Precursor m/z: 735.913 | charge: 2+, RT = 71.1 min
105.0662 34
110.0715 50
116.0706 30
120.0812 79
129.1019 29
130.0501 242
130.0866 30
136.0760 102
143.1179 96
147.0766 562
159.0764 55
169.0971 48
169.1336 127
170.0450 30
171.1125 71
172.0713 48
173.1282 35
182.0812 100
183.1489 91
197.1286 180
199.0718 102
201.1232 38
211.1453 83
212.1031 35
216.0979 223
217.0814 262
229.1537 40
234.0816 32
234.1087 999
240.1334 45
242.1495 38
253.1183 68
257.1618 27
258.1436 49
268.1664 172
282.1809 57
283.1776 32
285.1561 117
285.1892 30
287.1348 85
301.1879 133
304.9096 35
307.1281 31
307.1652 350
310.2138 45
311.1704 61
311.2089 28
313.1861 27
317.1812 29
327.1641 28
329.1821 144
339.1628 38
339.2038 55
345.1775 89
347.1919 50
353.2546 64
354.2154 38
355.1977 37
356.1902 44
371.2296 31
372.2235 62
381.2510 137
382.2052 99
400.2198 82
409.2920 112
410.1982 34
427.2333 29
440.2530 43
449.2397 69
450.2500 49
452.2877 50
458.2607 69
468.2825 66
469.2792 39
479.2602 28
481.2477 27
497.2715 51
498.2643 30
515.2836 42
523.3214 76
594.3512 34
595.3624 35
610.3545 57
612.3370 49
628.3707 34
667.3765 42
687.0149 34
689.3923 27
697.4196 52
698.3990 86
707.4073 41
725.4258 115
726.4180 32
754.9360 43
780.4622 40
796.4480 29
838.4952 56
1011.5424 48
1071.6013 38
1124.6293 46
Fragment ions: y_1 +Q = 147.08; y_2 +S = 234.11; y_3 +L = 347.19; y_11 = 1071.60; b_2 +SA = 159.08; b_3 +G = 216.10; b_4 +L = 329.18; b_5 +A = 400.22; b_6 +P = 497.27; b_7 +I = 610.35; b_8 +G = 667.38; b_9 +L = 780.46; b_12 +SSG = 1011.54; b_13 +L = 1124.63; y_1-NH3 = 130.05; y_2-NH3 = 217.08; b_4-H2O = 311.17; b_5-H2O = 382.21; b_6-H2O = 479.26; a_4 = 301.19; a_5 = 372.22; a_6 = 469.28; internal GLS-H2O = 240.13; internal AGL = 242.15; internal GLS = 258.14; internal PIG = 268.17; internal LAP = 282.18; internal AGLA = 313.19; internal GLAP = 339.20; internal GLSS = 345.18; internal IGLS = 371.23; internal PIGL = 381.25; internal PIGLS = 468.28
Suggested sequence: SAGLAPIGLSSGLLSQ, probability 50%; alternatively SAGIAPIGLSSGLISQ, probability 50%
Measured neutral mass: 1469.811 Da

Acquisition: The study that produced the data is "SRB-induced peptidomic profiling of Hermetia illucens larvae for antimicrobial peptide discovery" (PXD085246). Organism: Hermetia illucens. Recorded for this sample: material: whole larvae; time: fifth-instar larvae, 24 h after challenge; treatment: untreated control; extract: 8 M urea lysate, ultrafiltration filtrate (peptides). These are peptides measured without any protease digest. Fragment spectra were generated by HCD and measured on Q Exactive HF-X.